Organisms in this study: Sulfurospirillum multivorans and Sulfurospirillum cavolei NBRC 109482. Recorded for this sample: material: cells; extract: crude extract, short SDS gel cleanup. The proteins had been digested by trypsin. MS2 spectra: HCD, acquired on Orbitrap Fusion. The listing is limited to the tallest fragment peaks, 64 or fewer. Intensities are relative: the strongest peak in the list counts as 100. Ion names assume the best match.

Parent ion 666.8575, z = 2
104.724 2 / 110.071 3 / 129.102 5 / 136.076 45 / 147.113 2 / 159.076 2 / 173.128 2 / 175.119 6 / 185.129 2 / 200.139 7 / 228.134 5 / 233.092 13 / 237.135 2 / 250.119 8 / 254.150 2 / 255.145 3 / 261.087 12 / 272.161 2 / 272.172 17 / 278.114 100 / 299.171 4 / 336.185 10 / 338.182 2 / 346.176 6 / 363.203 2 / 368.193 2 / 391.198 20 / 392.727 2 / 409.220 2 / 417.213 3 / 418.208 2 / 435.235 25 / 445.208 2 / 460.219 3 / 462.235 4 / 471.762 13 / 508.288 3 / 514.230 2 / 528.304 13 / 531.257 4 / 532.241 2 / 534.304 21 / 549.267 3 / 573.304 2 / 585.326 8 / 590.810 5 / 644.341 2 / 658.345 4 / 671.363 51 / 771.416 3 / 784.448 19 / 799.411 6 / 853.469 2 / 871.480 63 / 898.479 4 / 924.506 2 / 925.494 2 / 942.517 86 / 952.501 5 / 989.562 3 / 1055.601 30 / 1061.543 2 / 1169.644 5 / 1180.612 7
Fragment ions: y1 +R = 175.119; y2 +P = 272.172; y3 +Y = 435.235; y4 +V = 534.304; y5 +H = 671.363; y5^2+ = 336.185; y6 +I = 784.448; y6^2+ = 392.727; y7 +S = 871.480; y8 +A = 942.517; y8^2+ = 471.762; y9 +I = 1055.601; y9^2+ = 528.304; y10 +N = 1169.644; y10^2+ = 585.326; b2 +YN = 278.114; b3 +I = 391.198; b4 +A = 462.235; b5 +S = 549.267; b7 +IH = 799.411; b8 +V = 898.479; b9 +Y = 1061.543; y2-NH3 = 255.145; y3-NH3 = 418.208; y7-H2O = 853.469; y8-H2O = 924.506; y8-NH3 = 925.494; b2-NH3 = 261.087; b4-NH3 = 445.208; b5-H2O = 531.257; b5-NH3 = 532.241; b6-H2O = 644.341; a2 = 250.119; a3 = 363.203; a7 = 771.416; precursor-NH3^2+ = 658.345; internal-AS = 159.076; internal-IA = 185.129; internal-NI-CO = 200.139; internal-NI = 228.134; internal-HV = 237.135; internal-IAS-H2O = 254.150; internal-IAS = 272.161; internal-NIA = 299.171; internal-SIH = 338.182; internal-ASIH = 409.220; immonium H = 110.071; immonium Y = 136.076
Likeliest peptide: YNIASIHVYPR
Match confidence: 0.99
Runners-up: none
Mods: none
Error: +1.4 ppm
Matched intensity: 91%
From protein: NADH-dependent butanol dehydrogenase A (SMUL_2638, A0AA86AP85)
Protein positions: 162-172
Species: Sulfurospirillum multivorans
Observed mass: 1331.700 Da
Residues the ladder does not order: none